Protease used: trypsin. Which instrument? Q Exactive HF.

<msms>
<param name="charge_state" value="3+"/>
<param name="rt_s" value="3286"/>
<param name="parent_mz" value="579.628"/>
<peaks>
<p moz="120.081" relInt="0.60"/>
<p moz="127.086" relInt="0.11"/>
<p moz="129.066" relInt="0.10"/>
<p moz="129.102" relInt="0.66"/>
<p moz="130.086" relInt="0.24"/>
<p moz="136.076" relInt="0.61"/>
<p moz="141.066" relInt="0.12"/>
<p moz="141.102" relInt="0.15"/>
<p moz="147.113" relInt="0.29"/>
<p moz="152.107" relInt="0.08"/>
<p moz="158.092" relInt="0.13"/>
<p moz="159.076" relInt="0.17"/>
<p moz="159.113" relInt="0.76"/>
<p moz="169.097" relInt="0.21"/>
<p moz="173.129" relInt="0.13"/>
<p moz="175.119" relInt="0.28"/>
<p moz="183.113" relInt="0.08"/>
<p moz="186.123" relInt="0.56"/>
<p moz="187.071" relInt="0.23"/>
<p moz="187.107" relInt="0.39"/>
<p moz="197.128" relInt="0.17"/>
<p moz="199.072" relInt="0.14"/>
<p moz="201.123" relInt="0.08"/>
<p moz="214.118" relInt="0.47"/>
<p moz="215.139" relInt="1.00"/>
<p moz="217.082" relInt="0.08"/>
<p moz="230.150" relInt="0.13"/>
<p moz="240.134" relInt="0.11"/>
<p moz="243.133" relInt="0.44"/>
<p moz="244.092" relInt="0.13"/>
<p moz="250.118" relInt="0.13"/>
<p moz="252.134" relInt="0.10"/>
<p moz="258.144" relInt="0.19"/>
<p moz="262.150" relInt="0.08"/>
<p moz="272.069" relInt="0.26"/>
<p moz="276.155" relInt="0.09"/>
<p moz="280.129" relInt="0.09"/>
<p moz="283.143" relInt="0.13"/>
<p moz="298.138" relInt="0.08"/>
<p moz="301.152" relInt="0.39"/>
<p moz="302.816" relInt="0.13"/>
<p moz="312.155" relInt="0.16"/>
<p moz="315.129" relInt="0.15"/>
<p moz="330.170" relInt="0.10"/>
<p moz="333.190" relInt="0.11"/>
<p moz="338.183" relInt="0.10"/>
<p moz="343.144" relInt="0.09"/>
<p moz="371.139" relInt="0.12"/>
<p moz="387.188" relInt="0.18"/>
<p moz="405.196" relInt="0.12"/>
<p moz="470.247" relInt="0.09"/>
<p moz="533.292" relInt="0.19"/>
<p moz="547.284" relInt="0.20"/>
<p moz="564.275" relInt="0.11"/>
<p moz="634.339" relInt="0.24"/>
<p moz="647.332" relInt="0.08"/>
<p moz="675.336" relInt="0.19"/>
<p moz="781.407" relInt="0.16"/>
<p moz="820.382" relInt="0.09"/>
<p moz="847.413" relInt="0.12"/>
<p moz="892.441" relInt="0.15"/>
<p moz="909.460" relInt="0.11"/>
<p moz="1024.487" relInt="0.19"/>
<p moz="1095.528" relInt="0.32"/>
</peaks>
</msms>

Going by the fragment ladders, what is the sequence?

With m/z 579.628 and charge 3+, the precursor has a neutral mass of 1735.862 Da.

y ladder, read from the C-terminal end, beginning with water plus a proton (19.018):
y1 147.113: +128.095 = K
y2 276.155: +129.042 = E
y3 405.196: +129.041 = E
y4 533.292: +128.096 = K
y5 634.339: +101.047 = T
y6 781.407: +147.068 = F
y7 909.460: +128.053 = Q
y8 1024.487: +115.027 = D
y9 1095.528: +71.041 = A
Mass difference, last y ion to MH+: 641.34 = residues left unassigned

These singly charged ions give only part of the sequence: <641.34>ADQFTKEEK.

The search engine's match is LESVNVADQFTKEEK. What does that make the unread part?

641.34 Da is LESVNV, whose residues add up to 641.338.
Calculated mass 1735.863 Da; observed 1735.862 Da.

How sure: confident
Assigned peaks:
- 215.139: a2
- 129.102: y1-H2O
- 120.081: immonium F
- 243.133: b2
- 301.152: int(SVN)
- 1095.528: y9
- 147.113: y1
- 130.086: y1-NH3
- 634.339: y5
- 533.292: y4
- 1024.487: y8
- 258.144: y2-H2O
- 387.188: y3-H2O
- 312.155: b3-H2O
- 781.407: y6
- 315.129: int(ADQ)
- 892.441: y7-NH3
- 405.196: y3
- 909.460: y7
- 276.155: y2